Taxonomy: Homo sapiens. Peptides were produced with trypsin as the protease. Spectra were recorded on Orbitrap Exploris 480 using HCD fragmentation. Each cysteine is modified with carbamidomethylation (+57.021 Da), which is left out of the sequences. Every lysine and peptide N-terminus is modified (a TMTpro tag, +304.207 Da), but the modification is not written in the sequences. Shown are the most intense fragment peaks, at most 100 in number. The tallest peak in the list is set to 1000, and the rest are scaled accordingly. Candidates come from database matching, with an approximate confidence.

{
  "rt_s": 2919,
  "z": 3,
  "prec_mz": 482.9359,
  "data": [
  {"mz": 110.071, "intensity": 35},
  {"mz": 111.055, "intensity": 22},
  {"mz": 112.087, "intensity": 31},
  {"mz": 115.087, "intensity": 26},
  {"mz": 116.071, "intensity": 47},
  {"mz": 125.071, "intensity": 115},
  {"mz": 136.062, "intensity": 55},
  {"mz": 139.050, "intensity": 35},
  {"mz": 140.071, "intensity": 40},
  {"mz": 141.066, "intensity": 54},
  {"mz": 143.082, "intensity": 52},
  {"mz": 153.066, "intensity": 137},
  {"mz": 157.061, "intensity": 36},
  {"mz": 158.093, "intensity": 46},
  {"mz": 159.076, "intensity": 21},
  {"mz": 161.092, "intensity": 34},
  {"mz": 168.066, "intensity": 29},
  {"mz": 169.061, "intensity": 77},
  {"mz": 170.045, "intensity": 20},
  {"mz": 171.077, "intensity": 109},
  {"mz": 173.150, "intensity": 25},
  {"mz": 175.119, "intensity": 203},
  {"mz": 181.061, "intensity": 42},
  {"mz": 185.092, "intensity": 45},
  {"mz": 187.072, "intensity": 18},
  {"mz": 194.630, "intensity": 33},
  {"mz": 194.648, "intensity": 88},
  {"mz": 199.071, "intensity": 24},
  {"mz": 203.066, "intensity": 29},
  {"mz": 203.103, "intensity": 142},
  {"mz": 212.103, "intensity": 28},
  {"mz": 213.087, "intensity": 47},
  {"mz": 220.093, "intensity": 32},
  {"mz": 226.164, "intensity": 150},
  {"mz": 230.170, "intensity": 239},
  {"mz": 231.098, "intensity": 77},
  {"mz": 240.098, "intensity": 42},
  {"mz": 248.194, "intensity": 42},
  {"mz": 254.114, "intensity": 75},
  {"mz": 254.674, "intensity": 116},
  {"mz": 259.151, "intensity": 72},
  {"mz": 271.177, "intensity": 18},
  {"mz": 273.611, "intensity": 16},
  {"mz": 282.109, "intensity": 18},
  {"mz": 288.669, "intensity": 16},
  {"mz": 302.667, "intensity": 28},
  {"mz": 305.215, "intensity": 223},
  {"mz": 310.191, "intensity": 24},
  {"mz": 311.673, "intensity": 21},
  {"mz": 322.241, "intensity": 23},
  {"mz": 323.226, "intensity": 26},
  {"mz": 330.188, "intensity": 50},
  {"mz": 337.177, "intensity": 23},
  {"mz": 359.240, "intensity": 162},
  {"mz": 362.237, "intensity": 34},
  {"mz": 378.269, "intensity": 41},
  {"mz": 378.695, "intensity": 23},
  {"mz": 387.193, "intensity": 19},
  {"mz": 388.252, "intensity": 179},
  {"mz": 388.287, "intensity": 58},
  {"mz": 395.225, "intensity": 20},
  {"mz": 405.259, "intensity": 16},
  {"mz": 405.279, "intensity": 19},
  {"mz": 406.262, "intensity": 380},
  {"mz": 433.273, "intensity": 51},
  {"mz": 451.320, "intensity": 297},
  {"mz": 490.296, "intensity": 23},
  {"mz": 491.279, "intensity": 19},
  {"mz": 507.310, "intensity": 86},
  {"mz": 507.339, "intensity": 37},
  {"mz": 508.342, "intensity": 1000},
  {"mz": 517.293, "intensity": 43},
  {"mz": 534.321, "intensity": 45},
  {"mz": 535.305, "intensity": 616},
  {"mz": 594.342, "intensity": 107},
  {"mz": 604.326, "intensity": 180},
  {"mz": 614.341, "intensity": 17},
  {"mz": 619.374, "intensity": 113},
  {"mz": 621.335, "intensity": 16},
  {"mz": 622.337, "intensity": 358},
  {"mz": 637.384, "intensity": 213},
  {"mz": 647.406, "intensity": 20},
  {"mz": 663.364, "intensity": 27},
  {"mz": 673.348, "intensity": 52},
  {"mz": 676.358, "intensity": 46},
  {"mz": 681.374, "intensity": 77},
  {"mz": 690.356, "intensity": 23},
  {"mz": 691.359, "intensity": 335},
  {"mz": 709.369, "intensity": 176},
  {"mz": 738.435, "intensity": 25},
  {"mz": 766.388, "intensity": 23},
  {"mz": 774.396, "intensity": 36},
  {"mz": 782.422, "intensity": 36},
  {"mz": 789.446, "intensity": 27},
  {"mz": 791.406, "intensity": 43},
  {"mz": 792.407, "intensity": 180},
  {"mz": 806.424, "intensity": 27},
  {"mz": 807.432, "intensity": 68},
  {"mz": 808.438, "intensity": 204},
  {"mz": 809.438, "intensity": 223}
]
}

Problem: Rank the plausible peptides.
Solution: TESSTEGK
Confidence in the match: almost certain

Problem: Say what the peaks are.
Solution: 451.320 = y1 +K, 226.164 = y1²⁺, 508.342 = y2 +G, 254.674 = y2²⁺, 637.384 = y3 +E, 738.435 = y4 +T, 406.262 = b1 +T, 535.305 = b2 +E, 622.337 = b3 +S, 709.369 = b4 +S, 619.374 = y3-H2O, 310.191 = y3-H2O²⁺, 808.438 = y5-NH3, 517.293 = b2-H2O, 604.326 = b3-H2O, 691.359 = b4-H2O, 792.407 = b5-H2O, 378.269 = a1, 507.310 = a2, 594.342 = a3, 681.374 = a4, 159.076 = internal-EG-CO, 169.061 = internal-EG-H2O, 187.072 = internal-EG, 203.103 = internal-TE-CO, 213.087 = internal-TE-H2O, 231.098 = internal-TE, 305.215 = whole tag

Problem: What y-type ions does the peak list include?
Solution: y1, y2, y3 and y4.

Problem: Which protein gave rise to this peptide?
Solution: Matrin-3 (MATR3, P43243), residues 618 to 625.